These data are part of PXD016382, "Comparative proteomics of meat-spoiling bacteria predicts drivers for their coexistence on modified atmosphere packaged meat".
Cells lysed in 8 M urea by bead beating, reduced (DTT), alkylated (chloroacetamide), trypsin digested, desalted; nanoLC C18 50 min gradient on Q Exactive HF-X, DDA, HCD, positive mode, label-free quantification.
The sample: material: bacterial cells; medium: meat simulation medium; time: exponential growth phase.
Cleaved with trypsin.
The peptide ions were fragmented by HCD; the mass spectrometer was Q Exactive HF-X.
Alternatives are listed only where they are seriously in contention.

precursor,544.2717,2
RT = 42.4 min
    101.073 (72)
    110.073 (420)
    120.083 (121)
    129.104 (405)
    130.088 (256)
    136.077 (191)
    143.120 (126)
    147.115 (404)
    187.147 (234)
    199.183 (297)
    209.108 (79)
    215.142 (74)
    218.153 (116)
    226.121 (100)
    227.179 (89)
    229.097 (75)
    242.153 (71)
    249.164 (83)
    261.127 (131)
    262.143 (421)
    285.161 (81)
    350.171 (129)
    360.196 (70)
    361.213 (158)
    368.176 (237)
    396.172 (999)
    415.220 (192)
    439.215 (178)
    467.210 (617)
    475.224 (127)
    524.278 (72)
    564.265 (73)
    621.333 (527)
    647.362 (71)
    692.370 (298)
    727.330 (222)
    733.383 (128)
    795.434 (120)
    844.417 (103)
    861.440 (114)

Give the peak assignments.
y1 +K (147.115); y2 +D (262.143); y3 +V (361.213); y4 +Y (524.278); y5 +P (621.333); y6 +A (692.370); y7 2+ +H (415.220); b3 +[-17.0265]-QFH (396.172); b4 +A (467.210); b5 +P (564.265); b6 +Y (727.330); y1-H2O (129.104); y1-NH3 (130.088); a3 (368.176); a4 (439.215); int PY (261.127); int PYV (360.196); int PYVD (475.224); immonium Q (101.073); immonium H (110.073); immonium F (120.083); immonium Y (136.077)

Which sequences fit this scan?
[-17.0265]-QFHAPYVDK
Conf.: 0.99
Also possible: -

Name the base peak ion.
At m/z 396.172 the ion is b3, which denotes the first 3 residues (QFH), charge 1+.

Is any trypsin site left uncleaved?
Count: 0.

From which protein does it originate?
NAD(P)/FAD-dependent oxidoreductase (KII88_00245, A0AB35FW69, Leuconostoc gelidum), residues 204 to 212 (other genes whose proteins hold it: 2).